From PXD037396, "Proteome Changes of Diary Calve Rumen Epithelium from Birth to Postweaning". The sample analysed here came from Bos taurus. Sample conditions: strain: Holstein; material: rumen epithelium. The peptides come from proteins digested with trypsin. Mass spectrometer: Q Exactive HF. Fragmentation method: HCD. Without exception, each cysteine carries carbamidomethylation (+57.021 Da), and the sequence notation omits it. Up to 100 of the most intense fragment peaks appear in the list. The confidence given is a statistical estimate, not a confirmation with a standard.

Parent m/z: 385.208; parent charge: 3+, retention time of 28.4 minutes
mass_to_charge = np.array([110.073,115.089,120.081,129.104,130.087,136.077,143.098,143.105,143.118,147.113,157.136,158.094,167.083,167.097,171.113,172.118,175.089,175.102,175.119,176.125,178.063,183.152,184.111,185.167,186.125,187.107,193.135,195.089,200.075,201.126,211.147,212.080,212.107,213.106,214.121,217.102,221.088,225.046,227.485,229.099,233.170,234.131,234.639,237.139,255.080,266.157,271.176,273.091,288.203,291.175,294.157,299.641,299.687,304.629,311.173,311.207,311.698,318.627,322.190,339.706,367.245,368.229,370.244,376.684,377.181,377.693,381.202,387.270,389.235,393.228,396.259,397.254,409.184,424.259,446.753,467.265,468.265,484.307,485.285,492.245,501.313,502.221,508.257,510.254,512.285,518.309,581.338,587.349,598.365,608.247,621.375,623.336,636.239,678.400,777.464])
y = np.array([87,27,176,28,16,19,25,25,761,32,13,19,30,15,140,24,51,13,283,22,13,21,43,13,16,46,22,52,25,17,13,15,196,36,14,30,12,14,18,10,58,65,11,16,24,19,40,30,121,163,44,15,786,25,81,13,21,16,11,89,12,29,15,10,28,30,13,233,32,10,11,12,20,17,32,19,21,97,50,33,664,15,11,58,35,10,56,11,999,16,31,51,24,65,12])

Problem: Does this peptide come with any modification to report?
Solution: No, none to report.

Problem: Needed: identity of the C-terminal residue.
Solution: R (arginine).

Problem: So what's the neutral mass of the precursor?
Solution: Mass (neutral) 1152.602 Da, computed as (m/z − 1.00728) × 3.

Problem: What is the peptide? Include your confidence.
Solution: NFDVGHVPIR (very high)

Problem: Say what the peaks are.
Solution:
ion	m/z
imm(H)	110.073
imm(F)	120.081
y1-NH3	158.094
y1	175.119
y3 2+	193.135
y2-NH3	271.176
y2	288.203
y6 2+	339.706
y3-H2O	367.245
y3-NH3	368.229
y7 2+	389.235
y8 2+	446.753
y5	621.375
y6	678.400
y7	777.464

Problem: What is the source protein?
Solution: Methionine aminopeptidase 2 (METAP2, Q3ZC89), residues 385 to 394.

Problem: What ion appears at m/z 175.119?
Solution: What appears at m/z 175.119 is y1, namely the last residue (R), charge 1+.

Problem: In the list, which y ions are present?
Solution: y1, y2, y3, y5, y6, y7 and y8.